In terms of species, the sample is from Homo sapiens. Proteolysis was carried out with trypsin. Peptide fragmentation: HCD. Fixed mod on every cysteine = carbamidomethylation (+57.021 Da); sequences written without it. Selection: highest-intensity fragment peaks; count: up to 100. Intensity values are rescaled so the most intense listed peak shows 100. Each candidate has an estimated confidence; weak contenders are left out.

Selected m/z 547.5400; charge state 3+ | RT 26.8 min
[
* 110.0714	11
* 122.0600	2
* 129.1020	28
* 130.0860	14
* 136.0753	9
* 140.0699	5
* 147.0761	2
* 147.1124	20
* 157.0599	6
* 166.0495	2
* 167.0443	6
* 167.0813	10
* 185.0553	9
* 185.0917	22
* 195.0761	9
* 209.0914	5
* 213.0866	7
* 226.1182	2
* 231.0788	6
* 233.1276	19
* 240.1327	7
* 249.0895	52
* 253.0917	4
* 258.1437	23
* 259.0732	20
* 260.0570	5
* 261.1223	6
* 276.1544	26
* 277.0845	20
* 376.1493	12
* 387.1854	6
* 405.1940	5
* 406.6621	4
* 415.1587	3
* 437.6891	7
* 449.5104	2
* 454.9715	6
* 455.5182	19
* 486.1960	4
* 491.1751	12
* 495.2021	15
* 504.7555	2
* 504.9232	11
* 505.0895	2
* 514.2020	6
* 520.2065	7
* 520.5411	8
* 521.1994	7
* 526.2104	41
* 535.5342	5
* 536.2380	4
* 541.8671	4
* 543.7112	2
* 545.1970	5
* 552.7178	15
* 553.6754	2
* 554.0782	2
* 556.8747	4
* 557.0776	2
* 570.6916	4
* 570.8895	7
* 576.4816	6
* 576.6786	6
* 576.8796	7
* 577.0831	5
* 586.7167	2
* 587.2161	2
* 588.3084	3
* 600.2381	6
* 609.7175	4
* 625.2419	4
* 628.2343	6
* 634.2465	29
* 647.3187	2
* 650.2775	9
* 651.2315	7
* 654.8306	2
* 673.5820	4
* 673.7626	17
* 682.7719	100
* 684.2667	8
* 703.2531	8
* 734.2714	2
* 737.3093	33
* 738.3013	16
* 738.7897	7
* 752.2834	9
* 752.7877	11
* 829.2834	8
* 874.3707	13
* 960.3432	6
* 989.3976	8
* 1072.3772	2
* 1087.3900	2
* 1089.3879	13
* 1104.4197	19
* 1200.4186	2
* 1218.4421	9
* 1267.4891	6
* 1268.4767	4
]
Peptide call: M[Oxidation]EPYDDHSNMEEK 0.90
Mods: oxidation on M1 | Chemical formula: C66H97N17O28S2 | Source protein: HAUS augmin-like complex subunit 6 (HAUS6, Q7Z4H7) | Location: 218-230 | Organism: Homo sapiens
Peak labels:
m/z 682.7719: y11(2+)
m/z 249.0895: a2
m/z 526.2104: prec-CH4SO(3+)
m/z 737.3093: y6
m/z 634.2465: y10(2+)
m/z 129.1020: y1-H2O
m/z 276.1544: y2
m/z 258.1437: y2-H2O
m/z 277.0845: b2
m/z 147.1124: y1
m/z 259.0732: b2-H2O
m/z 233.1276: internal PY-CO
m/z 455.5182: y11(3+)
m/z 1104.4197: y9
m/z 673.7626: y11-H2O(2+)
m/z 495.2021: y8(2+)
m/z 552.7178: y9(2+)
m/z 130.0860: y1-NH3
m/z 874.3707: y7
m/z 491.1751: internal PYDD
m/z 376.1493: internal PYD
m/z 110.0714: imm(H)
m/z 650.2775: y5
m/z 136.0753: imm(Y)
m/z 703.2531: b6-CH4SO
m/z 989.3976: y8
m/z 213.0866: b2-CH4SO
m/z 437.6891: y7(2+)
m/z 1267.4891: y10
m/z 261.1223: internal PY
m/z 628.2343: internal PYDDH
m/z 387.1854: y3-H2O
m/z 405.1940: y3
m/z 541.8671: prec-NH3(3+)
m/z 609.7175: b10-H2O(2+)
m/z 486.1960: y8-H2O(2+)
m/z 536.2380: y4
m/z 253.0917: internal DH
m/z 625.2419: y10-H2O(2+)
m/z 543.7112: y9-H2O(2+)